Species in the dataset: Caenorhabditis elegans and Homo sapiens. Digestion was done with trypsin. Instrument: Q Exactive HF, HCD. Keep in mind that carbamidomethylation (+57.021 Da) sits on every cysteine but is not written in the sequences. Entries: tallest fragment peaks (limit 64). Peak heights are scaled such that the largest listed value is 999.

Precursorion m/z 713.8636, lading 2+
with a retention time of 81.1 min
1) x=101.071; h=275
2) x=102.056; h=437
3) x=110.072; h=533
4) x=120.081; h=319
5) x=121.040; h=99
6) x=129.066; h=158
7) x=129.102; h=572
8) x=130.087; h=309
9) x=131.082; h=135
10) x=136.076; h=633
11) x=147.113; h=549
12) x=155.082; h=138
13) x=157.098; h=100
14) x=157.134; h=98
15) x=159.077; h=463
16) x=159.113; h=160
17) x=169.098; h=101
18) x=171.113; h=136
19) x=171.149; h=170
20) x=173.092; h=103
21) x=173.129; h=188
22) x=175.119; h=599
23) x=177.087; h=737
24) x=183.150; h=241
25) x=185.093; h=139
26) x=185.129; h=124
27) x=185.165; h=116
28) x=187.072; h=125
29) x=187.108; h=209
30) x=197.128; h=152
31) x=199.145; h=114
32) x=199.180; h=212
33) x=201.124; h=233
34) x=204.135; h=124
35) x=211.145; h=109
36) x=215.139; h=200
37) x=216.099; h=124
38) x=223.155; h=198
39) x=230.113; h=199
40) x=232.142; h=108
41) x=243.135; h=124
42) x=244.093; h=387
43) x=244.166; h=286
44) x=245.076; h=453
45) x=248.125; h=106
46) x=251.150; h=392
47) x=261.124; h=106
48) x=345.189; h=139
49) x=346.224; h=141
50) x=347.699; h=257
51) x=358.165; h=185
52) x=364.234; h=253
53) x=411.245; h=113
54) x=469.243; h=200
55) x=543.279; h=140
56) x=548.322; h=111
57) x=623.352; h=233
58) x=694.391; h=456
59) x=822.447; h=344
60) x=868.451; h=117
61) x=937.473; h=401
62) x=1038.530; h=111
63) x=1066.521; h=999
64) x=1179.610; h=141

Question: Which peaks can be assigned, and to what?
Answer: imm. Q (101.07), imm. E (102.06), imm. H (110.07), y2-H2O+ (159.08), y2+ (177.09), a2+ (223.16), y3-H2O+ (230.11), y3+ (248.13), b2+ (251.15), b3-H2O+ (346.22), b7++ (347.70), b3+ (364.23), b9++ (469.24), b5-H2O+ (548.32), b6+ (623.35), b7+ (694.39), b8+ (822.45), b9+ (937.47), a10+ (1038.53), b10+ (1066.52), b11+ (1179.61)

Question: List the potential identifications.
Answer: HLITTGAQDELASA
Match probability: 99%

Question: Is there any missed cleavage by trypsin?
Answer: No missed sites.

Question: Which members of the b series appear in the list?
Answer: b2, b3, b6, b7, b8, b9, b10 and b11.

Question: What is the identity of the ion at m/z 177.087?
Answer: Peak m/z 177.087 -> y2+: the last 2 residues (SA), charge 1+.

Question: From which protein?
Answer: Myosin regulatory light chain 1 (mlc-1, P19625, Caenorhabditis elegans), residues 157 to 170 (shared; other genes: 1).